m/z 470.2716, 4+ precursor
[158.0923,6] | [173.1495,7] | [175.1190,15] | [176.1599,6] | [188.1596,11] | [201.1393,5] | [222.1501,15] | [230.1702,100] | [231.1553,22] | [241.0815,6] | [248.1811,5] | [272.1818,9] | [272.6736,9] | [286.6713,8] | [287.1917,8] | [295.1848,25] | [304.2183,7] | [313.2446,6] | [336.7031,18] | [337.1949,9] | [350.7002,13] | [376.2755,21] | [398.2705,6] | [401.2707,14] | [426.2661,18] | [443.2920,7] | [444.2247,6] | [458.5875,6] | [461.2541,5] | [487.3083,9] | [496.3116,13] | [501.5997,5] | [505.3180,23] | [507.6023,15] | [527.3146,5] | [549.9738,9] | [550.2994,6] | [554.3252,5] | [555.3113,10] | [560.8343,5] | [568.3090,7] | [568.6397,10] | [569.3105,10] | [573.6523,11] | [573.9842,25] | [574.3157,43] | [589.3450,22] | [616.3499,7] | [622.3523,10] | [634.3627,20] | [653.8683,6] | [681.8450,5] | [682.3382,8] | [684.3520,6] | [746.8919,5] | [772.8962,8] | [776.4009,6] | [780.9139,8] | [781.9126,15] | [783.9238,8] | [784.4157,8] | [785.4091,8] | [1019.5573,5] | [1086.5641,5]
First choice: [+229.1629]-GRQEGEK[+229.1629]EEK[+229.1629] at M+1
Confidence: low, 50%
Lower-ranked matches: [+229.1629]-GRQ[+0.9840]EGEK[+229.1629]EEK[+229.1629] (low, 40%)
Either deamidation, or the instrument picked a heavier isotope.
Precursor neutral mass: 1877.057 Da (M+1 peak)
Peak identities for the leading candidate: intact tag (230.17), y2 (505.32), y6++ (589.35), y1 (376.28), y3 (634.36), b2-NH3 (426.27), b2++ (222.15), b4++ (350.70), y4++ (496.31), y2-H2O (487.31), b1 (287.19), b2 (443.29), y3-H2O (616.35), y7++ (653.87), b3-NH3 (554.33), y5++ (560.83)

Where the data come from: The sample was sourced from Lathyrus oleraceus subsp. oleraceus. The sample: material: seed protein isolate. Proteins were digested with trypsin. The instrument in this experiment was Q Exactive; ions were fragmented by HCD.